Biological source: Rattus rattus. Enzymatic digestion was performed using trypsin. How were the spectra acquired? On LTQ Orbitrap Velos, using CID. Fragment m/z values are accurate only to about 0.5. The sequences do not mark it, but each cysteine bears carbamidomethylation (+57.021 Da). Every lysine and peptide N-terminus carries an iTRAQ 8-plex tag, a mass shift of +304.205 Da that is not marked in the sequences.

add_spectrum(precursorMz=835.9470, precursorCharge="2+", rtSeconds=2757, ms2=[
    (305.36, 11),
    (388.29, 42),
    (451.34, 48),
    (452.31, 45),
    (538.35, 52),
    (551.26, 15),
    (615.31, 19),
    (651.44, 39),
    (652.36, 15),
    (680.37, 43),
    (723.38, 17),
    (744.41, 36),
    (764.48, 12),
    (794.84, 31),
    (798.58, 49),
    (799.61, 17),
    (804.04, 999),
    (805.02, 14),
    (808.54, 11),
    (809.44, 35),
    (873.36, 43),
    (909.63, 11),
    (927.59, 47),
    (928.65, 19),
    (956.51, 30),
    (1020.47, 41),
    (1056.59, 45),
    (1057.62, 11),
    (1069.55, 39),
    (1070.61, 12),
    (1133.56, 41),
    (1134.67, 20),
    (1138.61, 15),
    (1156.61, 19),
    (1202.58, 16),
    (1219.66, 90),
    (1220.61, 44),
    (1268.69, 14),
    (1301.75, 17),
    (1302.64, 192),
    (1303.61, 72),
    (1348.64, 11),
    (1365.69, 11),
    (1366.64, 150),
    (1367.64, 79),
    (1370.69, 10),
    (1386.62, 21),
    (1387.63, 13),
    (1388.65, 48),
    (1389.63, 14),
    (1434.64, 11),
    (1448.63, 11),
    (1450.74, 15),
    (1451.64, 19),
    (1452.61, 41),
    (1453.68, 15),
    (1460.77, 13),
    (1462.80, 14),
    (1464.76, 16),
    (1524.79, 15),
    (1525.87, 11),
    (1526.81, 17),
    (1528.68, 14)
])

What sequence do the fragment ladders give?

The precursor has m/z 835.9470 and charge 2+, which gives a neutral mass of 1669.879 Da.

Take water plus a proton (19.018) as the start and read the y series from the C-terminus:
y1 451.34: +432.32 = K(+304.21)
y2 538.35: +87.01 = S
y3 651.44: +113.09 = L/I
y4 798.58: +147.14 = F
y5 927.59: +129.01 = E
y6 1056.59: +129.00 = E
y7 1219.66: +163.07 = Y
The last y ion falls 451.23 short of MH+, which corresponds to tentatively F, or M(+15.99), after taking off the terminal +304.21

b ladder (N-terminus first), start = proton (1.007):
b1 452.31: +451.30 = tentatively F, or M(+15.99), after taking off the terminal +304.21
b3 744.41: +292.10 = a gap consistent with E + Y
b4 873.36: +128.95 = E
b5 1020.47: +147.11 = F
b6 1133.56: +113.09 = L/I
b7 1220.61: +87.05 = S
Last b ion to MH+ minus water: 432.27 = K(+304.21)

That gives [451.30 Da]YEEFLSK; these steps do not settle the rest. Mass does not tell L from I, so L stands for either.

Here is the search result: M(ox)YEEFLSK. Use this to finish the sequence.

The gap of 451.30 is (itraq8)-M(ox), calculated 451.241.
Total: 1669.885 Da calculated, 1669.879 Da from the precursor.

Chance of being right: 99%
What each peak is: 451.34: y1, 538.35: y2, 651.44: y3, 798.58: y4, 927.59: y5, 1056.59: y6, 1219.66: y7, 452.31: b1, 744.41: b3, 873.36: b4, 1020.47: b5, 1133.56: b6, 1220.61: b7, 652.36: y3+i, 799.61: y4+i, 928.65: y5+i, 1057.62: y6+i, 1134.67: b6+i